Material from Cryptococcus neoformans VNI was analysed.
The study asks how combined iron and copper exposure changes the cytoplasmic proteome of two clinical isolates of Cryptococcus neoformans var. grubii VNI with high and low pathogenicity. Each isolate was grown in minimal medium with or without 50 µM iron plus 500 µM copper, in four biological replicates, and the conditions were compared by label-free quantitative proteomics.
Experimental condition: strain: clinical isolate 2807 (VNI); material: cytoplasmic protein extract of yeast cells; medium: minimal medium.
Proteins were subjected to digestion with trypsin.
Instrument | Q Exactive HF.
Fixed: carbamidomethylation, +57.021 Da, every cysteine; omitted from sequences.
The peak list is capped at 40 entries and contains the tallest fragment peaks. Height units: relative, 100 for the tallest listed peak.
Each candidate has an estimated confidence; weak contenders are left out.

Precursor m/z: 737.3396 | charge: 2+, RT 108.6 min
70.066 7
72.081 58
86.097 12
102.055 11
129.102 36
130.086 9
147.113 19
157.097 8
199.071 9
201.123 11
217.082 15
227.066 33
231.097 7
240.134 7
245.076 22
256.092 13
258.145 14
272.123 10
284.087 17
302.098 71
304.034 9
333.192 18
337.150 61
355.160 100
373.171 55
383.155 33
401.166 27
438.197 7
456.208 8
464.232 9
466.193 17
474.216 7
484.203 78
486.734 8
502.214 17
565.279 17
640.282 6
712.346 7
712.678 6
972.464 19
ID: EDGVTPYFTMWK (almost certain)
Elemental formula: C69H96N14O20S | Calculated monoisotopic mass: 1472.6646 Da | Precursor mass error: +0.0 ppm | Matched intensity: 72% | Bond coverage: 9 of 11 | From protein: Translationally-controlled tumor protein homolog (CNAG_06144, J9W2K7) | Position in protein: 148-159 | Precursor neutral mass: 1472.665 Da | Order not fixed by the main ion series: E1-D2, P6-Y7
Identified fragments:
imm. P: 70.066
imm. V: 72.081
a1: 102.055
y1-H2O: 129.102
y1-NH3: 130.086
y1: 147.113
internal GV: 157.097
internal VT: 201.123
a2: 217.082
b2-H2O: 227.066
internal GVT-H2O: 240.134
b2: 245.076
internal GVT: 258.145
internal DGV: 272.123
b3-H2O: 284.087
b3: 302.098
y2: 333.192
a4: 373.171
b4-H2O: 383.155
b4: 401.166
y3: 464.232
a5: 474.216
b5-H2O: 484.203
y7²⁺: 486.734
b5: 502.214
y4: 565.279
internal PYFTM: 640.282
y5: 712.346
y7: 972.464